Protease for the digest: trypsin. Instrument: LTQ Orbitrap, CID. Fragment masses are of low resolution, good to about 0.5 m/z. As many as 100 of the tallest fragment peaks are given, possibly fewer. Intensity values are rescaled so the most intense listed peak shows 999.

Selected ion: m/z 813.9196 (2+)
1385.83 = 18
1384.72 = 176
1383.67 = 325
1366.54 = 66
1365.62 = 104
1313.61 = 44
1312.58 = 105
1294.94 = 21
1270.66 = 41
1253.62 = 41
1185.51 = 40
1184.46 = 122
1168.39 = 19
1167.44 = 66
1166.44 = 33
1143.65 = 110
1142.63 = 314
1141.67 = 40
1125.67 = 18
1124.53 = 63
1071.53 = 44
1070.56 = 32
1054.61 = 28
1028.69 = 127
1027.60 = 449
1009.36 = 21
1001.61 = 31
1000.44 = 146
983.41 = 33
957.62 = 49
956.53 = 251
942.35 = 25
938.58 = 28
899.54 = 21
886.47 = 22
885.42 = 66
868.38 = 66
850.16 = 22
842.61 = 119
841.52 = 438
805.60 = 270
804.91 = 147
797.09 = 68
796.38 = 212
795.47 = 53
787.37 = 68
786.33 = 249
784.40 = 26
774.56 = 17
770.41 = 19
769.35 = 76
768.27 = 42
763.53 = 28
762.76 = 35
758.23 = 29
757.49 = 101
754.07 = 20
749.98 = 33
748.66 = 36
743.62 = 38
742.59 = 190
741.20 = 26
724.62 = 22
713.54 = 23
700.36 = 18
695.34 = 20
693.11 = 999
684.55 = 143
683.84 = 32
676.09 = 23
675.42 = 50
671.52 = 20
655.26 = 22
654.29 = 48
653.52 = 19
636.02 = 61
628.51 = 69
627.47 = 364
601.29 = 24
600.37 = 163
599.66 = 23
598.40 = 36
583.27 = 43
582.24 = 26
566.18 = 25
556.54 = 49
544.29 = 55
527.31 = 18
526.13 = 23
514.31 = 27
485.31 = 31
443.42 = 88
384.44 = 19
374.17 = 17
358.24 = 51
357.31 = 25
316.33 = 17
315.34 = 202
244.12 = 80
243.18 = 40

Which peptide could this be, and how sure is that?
{"LENQEADAEALKAPK": "99%"}

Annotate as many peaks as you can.
b2 = 243.18 | y2 = 244.12 | y3 = 315.34 | b3 = 357.31 | y4 = 443.42 | b4 = 485.31 | y5 = 556.54 | y6 = 627.47 | y6 M+1 = 628.51 | y13²⁺ = 693.11 | y14²⁺ = 757.49 | prec-H2O²⁺ = 804.91 | b9-NH3 = 983.41 | b9 = 1000.44 | b9 M+1 = 1001.61 | b10 = 1071.53 | y11-H2O = 1124.53 | y11 = 1142.63 | y11 M+1 = 1143.65 | b11-NH3 = 1167.44 | b11-NH3 M+1 = 1168.39 | b11 = 1184.46 | b11 M+1 = 1185.51 | y12-NH3 = 1253.62 | y12 = 1270.66 | b12 = 1312.58 | b12 M+1 = 1313.61 | b13-H2O = 1365.62 | b13-H2O M+1 = 1366.54 | b13 = 1383.67 | y13 = 1384.72 | y13 M+1 = 1385.83

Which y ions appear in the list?
y2, y3, y4, y5, y6, y11, y12, y13 and y14.

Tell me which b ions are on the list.
b2, b3, b4, b9, b10, b11, b12 and b13.

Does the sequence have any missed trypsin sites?
1 altogether: after K12.

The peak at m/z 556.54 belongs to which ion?
m/z 556.54 is identified as y5, representing the last 5 residues (LKAPK), charge 1+.